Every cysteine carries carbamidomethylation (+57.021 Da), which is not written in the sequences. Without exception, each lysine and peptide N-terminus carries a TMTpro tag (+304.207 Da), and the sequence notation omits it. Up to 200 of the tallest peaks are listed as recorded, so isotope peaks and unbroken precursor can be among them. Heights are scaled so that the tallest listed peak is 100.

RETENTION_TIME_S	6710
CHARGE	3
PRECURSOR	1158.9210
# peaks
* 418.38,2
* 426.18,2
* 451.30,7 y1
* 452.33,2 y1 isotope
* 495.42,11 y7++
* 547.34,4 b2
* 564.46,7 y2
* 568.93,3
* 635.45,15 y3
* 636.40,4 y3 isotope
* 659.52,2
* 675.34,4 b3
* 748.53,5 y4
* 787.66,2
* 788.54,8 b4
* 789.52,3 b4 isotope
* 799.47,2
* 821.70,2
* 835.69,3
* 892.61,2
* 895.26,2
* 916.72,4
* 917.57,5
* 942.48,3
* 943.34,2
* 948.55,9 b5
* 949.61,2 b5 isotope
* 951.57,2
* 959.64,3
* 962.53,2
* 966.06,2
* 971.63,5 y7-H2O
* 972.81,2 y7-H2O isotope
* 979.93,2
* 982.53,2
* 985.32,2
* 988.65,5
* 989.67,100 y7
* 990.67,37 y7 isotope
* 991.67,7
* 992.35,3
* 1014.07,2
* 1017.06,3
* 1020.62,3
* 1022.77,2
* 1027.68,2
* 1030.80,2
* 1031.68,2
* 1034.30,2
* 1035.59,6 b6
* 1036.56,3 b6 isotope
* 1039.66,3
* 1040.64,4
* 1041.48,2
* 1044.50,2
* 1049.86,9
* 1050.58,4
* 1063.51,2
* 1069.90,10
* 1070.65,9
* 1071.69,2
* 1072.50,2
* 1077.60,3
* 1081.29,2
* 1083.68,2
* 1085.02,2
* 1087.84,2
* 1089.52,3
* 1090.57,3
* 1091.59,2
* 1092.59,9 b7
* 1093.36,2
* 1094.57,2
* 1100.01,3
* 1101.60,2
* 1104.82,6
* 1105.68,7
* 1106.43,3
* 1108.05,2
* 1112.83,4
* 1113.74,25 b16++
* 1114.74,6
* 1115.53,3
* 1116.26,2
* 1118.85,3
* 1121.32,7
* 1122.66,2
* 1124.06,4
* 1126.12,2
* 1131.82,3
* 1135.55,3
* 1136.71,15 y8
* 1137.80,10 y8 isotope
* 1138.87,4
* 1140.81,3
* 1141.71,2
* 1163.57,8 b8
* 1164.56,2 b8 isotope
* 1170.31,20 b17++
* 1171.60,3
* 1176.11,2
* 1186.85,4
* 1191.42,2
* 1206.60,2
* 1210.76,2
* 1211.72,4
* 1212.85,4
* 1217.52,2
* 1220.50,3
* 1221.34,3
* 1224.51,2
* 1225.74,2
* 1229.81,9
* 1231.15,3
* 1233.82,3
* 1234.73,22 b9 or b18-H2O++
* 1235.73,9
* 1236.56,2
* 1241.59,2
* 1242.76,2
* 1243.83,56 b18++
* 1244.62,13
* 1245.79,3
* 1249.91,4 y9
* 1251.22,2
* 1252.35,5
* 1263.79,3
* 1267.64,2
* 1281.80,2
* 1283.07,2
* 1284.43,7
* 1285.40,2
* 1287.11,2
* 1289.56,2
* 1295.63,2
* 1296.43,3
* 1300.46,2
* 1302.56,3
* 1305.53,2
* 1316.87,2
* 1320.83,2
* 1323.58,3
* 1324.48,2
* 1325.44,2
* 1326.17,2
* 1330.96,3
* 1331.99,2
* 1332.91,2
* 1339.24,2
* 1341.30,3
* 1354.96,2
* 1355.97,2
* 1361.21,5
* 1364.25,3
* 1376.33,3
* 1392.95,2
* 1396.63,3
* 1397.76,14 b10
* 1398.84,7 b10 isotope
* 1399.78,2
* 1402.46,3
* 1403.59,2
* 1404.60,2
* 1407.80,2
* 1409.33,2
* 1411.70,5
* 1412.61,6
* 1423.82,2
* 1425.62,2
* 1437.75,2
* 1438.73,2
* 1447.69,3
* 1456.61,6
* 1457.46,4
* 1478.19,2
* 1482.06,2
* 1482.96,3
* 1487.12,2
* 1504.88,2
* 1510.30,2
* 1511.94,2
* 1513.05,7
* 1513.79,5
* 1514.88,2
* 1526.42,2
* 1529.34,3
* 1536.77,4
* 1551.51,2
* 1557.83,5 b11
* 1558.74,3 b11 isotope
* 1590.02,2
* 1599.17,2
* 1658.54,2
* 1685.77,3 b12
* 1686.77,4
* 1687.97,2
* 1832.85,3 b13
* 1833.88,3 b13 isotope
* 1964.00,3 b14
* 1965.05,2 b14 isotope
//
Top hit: IEQLCSGAAYCQFMDM(+15.99)LFPGSIALK (0.65); IEQLCSGAAYCQFM(+15.99)DMLFPGSIALK (0.35)
The site of the modification is ambiguous.
Protein's organism: Homo sapiens

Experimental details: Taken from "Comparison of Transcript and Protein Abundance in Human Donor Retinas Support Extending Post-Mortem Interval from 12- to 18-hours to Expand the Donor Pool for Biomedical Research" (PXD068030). Species of origin: Homo sapiens. The sample: material: retina (macular punch inferior to fovea); mixed in multiplex: post-mortem interval 12 h and 18 h, 7 donors; fraction: high pH fraction 40% acetonitrile. For digestion, trypsin was used. Data were collected with CID fragmentation on Orbitrap Eclipse. The fragment scans are low resolution (about ±0.5 m/z).